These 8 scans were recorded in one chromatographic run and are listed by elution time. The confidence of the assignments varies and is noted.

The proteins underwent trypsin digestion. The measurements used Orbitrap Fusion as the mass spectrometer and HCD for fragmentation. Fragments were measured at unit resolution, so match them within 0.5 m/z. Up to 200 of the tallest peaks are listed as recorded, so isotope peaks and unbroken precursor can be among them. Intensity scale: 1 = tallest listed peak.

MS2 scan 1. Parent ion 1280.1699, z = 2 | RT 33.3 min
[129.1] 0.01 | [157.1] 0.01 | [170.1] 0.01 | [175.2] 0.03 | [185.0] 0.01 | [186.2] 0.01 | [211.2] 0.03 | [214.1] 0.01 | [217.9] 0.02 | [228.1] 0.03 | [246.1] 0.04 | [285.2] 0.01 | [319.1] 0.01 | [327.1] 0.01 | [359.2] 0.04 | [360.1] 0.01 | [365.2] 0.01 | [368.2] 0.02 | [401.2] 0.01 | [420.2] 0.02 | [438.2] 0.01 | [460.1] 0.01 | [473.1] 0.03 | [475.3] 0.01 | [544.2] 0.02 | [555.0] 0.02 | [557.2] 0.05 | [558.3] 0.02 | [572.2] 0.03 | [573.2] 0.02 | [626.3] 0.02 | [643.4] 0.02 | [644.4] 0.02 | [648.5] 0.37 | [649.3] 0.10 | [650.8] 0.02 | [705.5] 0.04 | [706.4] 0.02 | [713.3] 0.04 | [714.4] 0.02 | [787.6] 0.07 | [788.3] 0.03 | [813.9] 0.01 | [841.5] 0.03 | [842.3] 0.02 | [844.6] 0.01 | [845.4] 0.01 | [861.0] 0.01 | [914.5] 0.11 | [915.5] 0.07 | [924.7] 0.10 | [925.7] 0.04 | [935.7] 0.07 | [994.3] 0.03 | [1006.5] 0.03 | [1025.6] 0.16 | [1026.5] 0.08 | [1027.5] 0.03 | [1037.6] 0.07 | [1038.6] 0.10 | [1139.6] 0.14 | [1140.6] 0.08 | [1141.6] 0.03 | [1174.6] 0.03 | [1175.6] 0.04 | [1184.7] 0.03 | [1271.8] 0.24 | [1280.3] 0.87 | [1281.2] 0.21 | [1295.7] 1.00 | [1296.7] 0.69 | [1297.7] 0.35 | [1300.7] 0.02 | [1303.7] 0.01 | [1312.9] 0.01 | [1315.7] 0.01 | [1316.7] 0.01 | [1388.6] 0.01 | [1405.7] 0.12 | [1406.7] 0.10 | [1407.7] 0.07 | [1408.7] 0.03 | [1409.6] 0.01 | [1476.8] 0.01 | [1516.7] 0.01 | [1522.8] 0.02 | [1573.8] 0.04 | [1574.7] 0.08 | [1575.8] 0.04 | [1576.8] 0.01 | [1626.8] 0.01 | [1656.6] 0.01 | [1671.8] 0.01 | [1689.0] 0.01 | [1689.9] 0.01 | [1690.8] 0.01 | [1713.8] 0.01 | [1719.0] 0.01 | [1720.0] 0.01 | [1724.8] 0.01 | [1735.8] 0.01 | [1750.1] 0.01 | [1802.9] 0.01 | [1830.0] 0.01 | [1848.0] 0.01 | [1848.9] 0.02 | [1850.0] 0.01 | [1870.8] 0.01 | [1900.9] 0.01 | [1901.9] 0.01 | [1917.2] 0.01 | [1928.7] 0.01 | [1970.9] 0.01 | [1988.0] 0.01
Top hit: NMINVALNN[Deamidated]GTLQHPVKGVHTGSR as its M+1 isotope (confidence 75%); alternatively NMINVALN[Deamidated]NGTLQHPVKGVHTGSR as its M+1 isotope (confidence 10%); alternatively none of these (confidence 15%)
Peak identities (first sequence): y1 at 175.2, b2-18 at 228.1, b2 at 246.1, b3 at 359.2, b3 isotope at 360.1, b4 at 473.1, y5 at 557.2, y5 isotope at 558.3, b5 at 572.2, b6 at 643.4, y7 at 713.3, y7 isotope at 714.4, y15^2 at 787.6, y8 at 841.5, b17-18^2 at 914.5, y19^2 at 994.3, b10-17 at 1025.6, b10-17 isotope at 1026.5, y10 at 1037.6, y11 at 1174.6, y15 at 1573.8

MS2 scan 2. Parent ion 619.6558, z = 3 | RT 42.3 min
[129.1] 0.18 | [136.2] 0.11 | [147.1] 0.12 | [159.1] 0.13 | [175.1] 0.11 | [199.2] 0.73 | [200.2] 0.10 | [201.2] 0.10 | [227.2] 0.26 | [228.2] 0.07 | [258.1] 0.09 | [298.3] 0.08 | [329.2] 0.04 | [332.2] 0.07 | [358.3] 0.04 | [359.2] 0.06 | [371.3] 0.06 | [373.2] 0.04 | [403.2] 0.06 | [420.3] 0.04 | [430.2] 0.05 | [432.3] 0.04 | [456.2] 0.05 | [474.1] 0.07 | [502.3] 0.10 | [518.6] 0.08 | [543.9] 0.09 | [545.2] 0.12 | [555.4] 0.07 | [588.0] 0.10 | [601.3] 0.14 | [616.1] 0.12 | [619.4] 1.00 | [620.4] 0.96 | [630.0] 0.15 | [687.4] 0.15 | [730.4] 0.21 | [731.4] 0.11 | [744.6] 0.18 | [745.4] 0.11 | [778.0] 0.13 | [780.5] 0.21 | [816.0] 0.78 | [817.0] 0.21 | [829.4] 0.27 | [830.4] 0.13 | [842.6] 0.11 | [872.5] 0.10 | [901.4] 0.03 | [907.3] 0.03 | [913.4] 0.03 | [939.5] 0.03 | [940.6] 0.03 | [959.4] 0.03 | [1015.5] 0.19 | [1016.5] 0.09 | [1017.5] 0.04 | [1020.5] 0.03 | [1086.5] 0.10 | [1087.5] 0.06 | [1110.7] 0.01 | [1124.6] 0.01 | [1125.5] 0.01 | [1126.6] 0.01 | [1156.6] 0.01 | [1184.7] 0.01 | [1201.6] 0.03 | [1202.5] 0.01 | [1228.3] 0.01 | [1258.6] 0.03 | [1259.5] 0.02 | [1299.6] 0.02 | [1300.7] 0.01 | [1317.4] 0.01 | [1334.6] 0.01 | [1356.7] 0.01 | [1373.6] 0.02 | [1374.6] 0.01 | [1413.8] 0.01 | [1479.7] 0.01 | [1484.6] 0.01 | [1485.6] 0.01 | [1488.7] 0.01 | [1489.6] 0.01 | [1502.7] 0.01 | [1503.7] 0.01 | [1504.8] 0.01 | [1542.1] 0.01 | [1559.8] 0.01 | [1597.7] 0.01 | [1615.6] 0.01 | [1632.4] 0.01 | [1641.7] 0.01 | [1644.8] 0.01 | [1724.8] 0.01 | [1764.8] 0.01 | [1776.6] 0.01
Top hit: unassigned

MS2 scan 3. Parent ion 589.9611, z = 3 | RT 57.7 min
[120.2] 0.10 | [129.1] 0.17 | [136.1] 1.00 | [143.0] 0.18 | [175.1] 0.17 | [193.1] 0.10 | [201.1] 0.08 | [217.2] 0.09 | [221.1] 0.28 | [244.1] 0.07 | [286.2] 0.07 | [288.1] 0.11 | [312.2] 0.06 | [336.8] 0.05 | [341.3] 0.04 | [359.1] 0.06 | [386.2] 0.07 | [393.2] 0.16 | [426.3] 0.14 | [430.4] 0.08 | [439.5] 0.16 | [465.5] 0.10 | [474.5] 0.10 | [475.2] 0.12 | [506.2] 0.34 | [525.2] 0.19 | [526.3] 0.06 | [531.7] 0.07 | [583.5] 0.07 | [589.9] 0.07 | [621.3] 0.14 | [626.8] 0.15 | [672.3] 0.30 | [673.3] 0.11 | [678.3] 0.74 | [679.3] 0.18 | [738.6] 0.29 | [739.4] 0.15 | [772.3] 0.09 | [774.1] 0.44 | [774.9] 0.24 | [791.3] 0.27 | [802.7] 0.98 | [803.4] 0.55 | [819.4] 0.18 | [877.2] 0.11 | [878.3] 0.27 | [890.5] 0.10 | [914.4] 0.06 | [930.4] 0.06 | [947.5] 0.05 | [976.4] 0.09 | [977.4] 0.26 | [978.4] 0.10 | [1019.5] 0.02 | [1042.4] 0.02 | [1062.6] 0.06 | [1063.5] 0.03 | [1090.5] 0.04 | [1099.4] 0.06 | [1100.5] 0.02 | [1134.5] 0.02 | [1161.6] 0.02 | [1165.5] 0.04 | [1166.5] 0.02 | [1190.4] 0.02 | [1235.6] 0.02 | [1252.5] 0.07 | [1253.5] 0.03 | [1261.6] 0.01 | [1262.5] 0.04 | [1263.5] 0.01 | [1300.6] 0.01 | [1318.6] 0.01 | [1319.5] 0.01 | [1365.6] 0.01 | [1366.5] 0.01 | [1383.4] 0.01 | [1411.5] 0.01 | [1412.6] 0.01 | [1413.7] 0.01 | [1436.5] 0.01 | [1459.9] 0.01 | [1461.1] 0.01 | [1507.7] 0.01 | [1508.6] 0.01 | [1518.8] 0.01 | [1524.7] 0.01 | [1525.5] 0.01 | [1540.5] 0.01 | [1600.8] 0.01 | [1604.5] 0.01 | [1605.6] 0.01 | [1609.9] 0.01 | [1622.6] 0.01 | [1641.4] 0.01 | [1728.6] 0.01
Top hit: YGASVRQ[Deamidated]DVLGDLMSR (confidence 95%)
Modified residues: deamidation on Q7 | Residues the ladder does not order: S4-R6, Q7-D8, M14-S15
Peak identities: imm. Y at 136.1, y1 at 175.1, a2 at 193.1, b2 at 221.1, y2-18 at 244.1, y3 at 393.2, b8^2 at 439.5, y4 at 506.2, y5 at 621.3, y6 at 678.3, y6 isotope at 679.3, y13^2 at 738.6, y14^2 at 774.1, y7 at 791.3, y15^2 at 802.7, b8 at 878.3, y8 at 890.5, b9 at 977.4, b9 isotope at 978.4, b10 at 1090.5, y10 at 1134.5, b12 at 1262.5, b12 isotope at 1263.5

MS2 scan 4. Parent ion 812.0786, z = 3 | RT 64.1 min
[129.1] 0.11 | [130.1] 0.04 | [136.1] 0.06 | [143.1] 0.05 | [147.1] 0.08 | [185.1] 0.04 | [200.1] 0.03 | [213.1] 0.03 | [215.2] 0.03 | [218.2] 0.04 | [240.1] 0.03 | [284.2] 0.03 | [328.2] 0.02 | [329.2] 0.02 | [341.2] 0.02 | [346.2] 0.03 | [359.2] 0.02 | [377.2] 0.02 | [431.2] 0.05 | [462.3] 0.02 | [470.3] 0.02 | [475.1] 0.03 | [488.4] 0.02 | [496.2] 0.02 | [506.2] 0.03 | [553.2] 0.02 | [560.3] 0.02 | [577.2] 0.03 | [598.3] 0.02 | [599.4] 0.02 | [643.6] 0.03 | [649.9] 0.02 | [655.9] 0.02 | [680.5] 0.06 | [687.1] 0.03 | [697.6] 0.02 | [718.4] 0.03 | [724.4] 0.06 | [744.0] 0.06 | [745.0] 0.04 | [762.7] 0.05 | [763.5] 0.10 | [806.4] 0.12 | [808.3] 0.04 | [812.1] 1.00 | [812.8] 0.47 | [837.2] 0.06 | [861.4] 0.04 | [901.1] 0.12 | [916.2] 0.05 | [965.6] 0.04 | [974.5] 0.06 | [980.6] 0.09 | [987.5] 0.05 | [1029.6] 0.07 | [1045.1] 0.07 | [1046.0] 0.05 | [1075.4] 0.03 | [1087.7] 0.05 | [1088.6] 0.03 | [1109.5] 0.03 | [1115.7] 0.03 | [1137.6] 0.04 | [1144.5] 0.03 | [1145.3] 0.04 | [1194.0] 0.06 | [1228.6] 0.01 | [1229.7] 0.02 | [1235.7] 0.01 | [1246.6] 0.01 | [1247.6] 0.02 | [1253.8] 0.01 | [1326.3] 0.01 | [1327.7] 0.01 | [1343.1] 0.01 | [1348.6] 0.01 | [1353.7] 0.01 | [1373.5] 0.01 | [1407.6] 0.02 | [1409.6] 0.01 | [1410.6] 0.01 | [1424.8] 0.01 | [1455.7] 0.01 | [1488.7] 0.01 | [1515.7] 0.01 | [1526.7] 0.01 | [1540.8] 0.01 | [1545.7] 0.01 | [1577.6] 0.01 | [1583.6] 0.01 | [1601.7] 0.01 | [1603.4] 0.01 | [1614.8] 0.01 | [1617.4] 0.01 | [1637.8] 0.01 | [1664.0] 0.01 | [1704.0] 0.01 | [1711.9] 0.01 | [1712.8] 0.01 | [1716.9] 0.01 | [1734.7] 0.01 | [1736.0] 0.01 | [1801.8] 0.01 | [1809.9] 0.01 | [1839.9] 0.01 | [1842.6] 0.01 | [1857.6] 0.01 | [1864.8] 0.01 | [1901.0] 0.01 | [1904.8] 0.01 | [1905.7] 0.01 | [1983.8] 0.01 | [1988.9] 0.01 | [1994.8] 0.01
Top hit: FGGN[Deamidated]EKQALELPRELFEEQAK (confidence 95%)
Modified residues: deamidation on N4 | Residues the ladder does not order: F1-G2, G3-N4, R13-F16
Peak identities: y1-18 at 129.1, y1 at 147.1, y2-18 at 200.1, y2 at 218.2, y3-18 at 328.2, y3-17 at 329.2, y3 at 346.2, b4-18 at 359.2, b4 at 377.2, y4 at 475.1, b5 at 506.2, b12^2 at 643.6, y11^2 at 680.5, y17^3 at 687.1, b20^3 or y20^3 at 763.5, precursor-18^3 at 806.4, y14^2 at 837.2, y15^2 at 901.1, b16^2 at 916.2, b17^2 at 980.6, y17^2 at 1029.6, b18^2 at 1045.1, b10 at 1075.4, b19^2 at 1109.5, y19^2 at 1115.7, y10-17 at 1229.7, y10 at 1246.6, b13-17 at 1424.8, y12 at 1488.7, y13 at 1601.7

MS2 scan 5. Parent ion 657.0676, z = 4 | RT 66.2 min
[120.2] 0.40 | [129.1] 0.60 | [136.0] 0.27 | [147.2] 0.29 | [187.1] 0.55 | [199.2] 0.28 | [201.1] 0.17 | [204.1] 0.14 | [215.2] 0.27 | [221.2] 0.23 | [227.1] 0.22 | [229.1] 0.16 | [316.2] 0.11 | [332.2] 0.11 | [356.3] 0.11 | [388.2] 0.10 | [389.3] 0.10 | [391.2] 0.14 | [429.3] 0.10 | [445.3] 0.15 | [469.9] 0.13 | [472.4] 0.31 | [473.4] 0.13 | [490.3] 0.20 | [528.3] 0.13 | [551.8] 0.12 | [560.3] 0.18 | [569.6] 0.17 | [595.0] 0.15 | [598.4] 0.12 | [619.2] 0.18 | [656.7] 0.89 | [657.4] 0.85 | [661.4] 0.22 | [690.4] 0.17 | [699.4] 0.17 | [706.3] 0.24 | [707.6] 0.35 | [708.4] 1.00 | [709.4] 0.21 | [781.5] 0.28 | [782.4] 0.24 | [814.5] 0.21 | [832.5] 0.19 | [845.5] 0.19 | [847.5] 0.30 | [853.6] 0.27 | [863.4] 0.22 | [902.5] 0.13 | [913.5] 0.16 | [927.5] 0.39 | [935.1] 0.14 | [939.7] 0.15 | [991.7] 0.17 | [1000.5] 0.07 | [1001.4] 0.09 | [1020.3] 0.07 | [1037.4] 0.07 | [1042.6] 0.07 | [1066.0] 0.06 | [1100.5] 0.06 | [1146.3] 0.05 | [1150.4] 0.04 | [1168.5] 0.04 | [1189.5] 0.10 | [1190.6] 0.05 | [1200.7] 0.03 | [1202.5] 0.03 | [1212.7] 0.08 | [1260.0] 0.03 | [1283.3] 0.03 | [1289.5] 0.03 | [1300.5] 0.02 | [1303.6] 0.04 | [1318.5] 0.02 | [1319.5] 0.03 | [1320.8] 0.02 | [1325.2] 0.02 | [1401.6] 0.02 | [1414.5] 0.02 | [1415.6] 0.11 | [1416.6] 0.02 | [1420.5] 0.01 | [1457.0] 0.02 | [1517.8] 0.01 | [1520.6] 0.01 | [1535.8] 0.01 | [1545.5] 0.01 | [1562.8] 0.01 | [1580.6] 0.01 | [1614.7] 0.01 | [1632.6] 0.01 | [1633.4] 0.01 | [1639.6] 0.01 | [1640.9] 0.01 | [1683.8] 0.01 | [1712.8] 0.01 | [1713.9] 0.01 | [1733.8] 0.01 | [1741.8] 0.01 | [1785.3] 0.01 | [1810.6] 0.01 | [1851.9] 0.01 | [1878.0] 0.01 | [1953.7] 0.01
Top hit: AGEEFTIDVTFPEEYHAEN[Deamidated]LKGK (confidence 98%)
Modified residues: deamidation on N19 | Residues the ladder does not order: A1-G2, E3-I7, E14-E18
Peak identities: imm. F at 120.2, b2 at 129.1, imm. Y at 136.0, y1 at 147.2, y2-17 at 187.1, y2 at 204.1, y3 at 332.2, y4 at 445.3, y5 at 560.3, y12-18^2 at 699.4, y12^2 at 708.4, y14^2 at 832.5, b8-18 at 845.5, b8 at 863.4, y16^2 at 939.7, y18-18^2 at 1037.4, y9-18 at 1042.6, y10 at 1189.5, y10 isotope at 1190.6, b21-18^2 at 1202.5, b12-18 at 1289.5, y11-18 at 1300.5, y11 at 1318.5, y12 at 1415.6, y12 isotope at 1416.6, y13 at 1562.8, y16 at 1878.0

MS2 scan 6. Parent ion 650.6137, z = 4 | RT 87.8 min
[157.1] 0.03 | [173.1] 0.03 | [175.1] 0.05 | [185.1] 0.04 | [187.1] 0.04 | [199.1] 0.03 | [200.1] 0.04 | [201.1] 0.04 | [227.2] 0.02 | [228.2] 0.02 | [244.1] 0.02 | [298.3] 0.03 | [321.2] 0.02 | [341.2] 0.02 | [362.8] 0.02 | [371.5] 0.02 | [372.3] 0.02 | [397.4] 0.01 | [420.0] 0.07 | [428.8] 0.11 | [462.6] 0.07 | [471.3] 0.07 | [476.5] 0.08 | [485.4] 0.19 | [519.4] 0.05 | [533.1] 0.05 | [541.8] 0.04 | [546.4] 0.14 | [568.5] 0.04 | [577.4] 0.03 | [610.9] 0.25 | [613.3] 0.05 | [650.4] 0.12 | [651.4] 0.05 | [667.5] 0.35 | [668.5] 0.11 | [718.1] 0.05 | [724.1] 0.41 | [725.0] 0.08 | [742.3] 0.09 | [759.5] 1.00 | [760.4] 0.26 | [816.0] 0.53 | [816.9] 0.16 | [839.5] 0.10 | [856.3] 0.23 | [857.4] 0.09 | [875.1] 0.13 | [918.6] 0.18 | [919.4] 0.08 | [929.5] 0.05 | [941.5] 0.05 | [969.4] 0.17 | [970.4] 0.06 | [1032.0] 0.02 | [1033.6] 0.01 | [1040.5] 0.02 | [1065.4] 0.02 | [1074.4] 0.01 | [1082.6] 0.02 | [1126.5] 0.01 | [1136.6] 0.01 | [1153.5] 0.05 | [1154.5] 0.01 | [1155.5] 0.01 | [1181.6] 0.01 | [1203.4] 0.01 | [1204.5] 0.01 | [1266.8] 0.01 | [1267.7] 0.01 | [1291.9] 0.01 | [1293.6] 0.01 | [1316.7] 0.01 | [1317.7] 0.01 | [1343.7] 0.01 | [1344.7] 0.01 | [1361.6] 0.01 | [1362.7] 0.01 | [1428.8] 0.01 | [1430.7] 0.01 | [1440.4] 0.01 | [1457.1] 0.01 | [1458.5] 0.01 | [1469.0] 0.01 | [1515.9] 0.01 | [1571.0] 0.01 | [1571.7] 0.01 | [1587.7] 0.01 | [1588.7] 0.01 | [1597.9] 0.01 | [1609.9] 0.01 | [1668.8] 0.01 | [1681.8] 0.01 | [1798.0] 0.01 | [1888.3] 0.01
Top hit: [Acetyl]-LKGNTGENLLALLEGRLDNVVYR (confidence 80%); alternatively none of these (confidence 20%)
Peak identities: y1-18 at 157.1, y1 at 175.1, b4^2 at 228.2, b3 at 341.2, b8^2 at 428.8, b9^2 at 485.4, b10^2 at 541.8, y9^2 at 546.4, b11^2 at 577.4, y10^2 at 610.9, b6 at 613.3, y11^2 at 667.5, y12^2 at 724.1, b7 at 742.3, y13^2 at 759.5, y14^2 at 816.0, b8 at 856.3, b8 isotope at 857.4, y16^2 at 929.5, a9 at 941.5, b9 at 969.4, b9 isotope at 970.4, b10 at 1082.6, b11 at 1153.5, b11 isotope at 1154.5

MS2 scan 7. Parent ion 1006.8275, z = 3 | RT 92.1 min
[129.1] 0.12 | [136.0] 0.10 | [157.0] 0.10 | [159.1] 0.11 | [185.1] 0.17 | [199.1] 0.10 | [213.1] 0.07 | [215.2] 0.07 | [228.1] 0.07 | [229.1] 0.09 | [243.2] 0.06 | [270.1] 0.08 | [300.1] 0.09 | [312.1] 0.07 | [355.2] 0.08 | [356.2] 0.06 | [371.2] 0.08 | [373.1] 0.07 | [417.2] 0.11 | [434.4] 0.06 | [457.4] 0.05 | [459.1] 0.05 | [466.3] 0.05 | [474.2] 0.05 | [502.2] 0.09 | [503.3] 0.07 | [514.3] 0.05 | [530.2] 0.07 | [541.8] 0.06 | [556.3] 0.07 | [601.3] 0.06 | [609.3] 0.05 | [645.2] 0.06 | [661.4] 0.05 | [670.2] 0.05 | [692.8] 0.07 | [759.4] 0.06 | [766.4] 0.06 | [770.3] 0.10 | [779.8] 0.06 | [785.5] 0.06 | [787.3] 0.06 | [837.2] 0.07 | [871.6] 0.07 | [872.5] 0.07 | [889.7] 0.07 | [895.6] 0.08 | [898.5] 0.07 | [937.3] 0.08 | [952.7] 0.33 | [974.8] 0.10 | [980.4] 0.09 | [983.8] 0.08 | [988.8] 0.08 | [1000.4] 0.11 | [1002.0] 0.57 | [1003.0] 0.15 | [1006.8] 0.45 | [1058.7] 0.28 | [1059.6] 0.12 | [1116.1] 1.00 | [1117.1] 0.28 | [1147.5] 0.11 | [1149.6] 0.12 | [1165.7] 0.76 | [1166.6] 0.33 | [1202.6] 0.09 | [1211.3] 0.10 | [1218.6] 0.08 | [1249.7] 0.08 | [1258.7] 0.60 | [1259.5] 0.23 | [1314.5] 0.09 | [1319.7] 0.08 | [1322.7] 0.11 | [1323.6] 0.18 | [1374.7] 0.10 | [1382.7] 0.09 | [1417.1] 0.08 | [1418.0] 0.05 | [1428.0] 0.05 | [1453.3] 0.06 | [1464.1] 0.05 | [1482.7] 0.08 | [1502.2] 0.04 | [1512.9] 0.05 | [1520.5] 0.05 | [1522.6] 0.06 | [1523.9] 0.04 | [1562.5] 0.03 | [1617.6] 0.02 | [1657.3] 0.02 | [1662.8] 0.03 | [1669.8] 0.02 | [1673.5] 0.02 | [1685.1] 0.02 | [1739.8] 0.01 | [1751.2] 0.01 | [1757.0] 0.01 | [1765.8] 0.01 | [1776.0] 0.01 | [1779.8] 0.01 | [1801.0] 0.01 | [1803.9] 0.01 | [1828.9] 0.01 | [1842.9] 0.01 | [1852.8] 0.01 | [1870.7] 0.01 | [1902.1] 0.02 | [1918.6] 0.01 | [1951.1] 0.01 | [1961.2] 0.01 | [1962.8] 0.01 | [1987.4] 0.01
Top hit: LASTEWVDIVNEENEVIAQASREQMR as its M+1 isotope (confidence 99%)
Modified residues: none | Residues the ladder does not order: L1-A2, S3-T4, N14-V16, I17-R26
Peak identities: y1-18 or a2 at 157.0, imm. W at 159.1, b2 at 185.1, b4-18 at 355.2, b4 at 373.1, y3-17 at 417.2, b5 at 502.2, b6-18 at 670.2, a7 at 759.4, y13^2 at 766.4, b7 at 787.3, y15^2 at 895.6, y16^2 at 952.7, precursor-18^3 at 1000.4, y17^2 at 1002.0, y18^2 at 1058.7, y19^2 at 1116.1, y20^2 at 1165.7, y21-18^2 at 1249.7, y21^2 at 1258.7, y22-18^2 or y22-17^2 at 1314.5, y22^2 at 1323.6, y24^2 at 1417.1, b16 at 1828.9

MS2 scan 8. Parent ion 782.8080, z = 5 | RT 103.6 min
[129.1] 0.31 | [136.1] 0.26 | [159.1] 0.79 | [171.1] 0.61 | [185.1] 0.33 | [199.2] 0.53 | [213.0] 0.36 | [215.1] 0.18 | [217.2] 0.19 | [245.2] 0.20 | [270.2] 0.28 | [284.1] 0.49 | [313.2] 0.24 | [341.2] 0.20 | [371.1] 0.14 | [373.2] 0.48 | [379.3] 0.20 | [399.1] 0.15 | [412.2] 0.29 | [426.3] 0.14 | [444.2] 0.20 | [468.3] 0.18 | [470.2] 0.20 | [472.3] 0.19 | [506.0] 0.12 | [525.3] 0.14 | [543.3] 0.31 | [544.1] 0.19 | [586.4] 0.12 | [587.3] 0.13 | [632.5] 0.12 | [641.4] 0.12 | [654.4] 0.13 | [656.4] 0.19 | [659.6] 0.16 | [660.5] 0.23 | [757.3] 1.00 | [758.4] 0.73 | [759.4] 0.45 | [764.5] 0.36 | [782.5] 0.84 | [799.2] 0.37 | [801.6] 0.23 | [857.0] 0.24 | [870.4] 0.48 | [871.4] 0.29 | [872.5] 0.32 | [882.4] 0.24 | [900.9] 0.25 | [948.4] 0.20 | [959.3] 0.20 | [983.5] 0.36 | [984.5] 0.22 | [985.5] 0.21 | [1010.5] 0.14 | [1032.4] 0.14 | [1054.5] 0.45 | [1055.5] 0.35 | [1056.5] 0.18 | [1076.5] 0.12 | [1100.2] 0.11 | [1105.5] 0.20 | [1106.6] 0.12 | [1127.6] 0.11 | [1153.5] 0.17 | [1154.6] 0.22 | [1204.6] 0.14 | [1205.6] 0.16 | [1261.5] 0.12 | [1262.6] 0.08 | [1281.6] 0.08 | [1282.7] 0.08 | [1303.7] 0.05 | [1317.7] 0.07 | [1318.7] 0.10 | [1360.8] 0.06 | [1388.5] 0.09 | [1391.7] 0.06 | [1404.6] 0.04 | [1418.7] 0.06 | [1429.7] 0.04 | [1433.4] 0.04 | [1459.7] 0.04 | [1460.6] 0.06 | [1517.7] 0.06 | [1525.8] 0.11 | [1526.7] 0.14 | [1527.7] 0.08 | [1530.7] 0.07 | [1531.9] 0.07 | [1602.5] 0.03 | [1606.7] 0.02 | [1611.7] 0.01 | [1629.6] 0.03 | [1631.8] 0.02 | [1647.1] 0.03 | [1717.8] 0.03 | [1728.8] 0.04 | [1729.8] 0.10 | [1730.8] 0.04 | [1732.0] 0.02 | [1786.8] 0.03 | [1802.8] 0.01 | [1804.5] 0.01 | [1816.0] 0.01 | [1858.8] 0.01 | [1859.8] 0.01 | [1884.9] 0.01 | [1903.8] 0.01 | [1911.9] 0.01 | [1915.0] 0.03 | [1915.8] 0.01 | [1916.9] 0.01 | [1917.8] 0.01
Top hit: VVAAAIEQNYDERGIVWPDAIAPFQVAILPMNMHK as its M+3 isotope (confidence 85%); alternatively VVAAAIEQN[Deamidated]YDERGIVWPDAIAPFQVAILPMNMHK as its M+2 isotope (confidence 10%)
Deamidation and a 13C precursor both add about 1 Da.
Modified residues: none | Residues the ladder does not order: Q8-E12, G14-V16, D19-I21, P23-F24, P30-M33, H34-K35
Peak identities (first sequence): y1-18 at 129.1, imm. Y at 136.1, imm. W at 159.1, a2 at 171.1, b2 at 199.2, b3 at 270.2, y2 at 284.1, a4 at 313.2, b4 at 341.2, y6^2 at 379.3, b5 at 412.2, b6 at 525.3, y11^2 at 641.4, b7 at 654.4, y6 at 757.3, b8-18 at 764.5, y14^2 at 799.2, y7 at 870.4, y7 isotope at 871.4, y17^2 at 948.4, y8 at 983.5, y8 isotope at 984.5, y9 at 1054.5, y9 isotope at 1055.5, y10 at 1153.5, y11 at 1281.6, y11 isotope at 1282.7, b12 at 1303.7, b13 at 1459.7, y13 at 1525.8, b16 at 1728.8, b17 at 1915.0, b17 isotope at 1915.8